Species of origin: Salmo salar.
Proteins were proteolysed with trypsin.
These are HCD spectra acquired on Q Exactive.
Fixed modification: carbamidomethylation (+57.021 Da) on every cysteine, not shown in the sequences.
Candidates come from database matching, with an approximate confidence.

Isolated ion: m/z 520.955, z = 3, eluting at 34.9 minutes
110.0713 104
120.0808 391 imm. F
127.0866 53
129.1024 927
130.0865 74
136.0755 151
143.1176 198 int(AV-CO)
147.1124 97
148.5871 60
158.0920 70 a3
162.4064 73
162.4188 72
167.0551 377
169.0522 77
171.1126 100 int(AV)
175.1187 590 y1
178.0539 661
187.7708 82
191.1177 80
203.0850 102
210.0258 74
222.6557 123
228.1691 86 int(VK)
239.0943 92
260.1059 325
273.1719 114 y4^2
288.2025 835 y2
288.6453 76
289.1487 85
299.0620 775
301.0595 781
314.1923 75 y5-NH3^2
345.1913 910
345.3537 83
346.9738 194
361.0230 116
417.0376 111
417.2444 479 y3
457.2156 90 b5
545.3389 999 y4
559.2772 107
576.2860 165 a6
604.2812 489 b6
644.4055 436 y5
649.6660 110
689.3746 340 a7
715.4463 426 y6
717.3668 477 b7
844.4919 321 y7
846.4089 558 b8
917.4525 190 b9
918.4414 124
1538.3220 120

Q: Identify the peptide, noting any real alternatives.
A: AGGRDFLEAVKELR
Chance of being right: 0.99

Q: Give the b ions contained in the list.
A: b5, b6, b7, b8 and b9.

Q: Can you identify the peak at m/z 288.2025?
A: m/z: 288.2025 | Ion: y2 | Description: the last 2 residues (LR), charge 1+

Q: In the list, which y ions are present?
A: y1, y2, y3, y4, y5, y6 and y7.

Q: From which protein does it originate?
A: Core histone macro-H2A (H2AW, B9EN25), residues 235 to 248.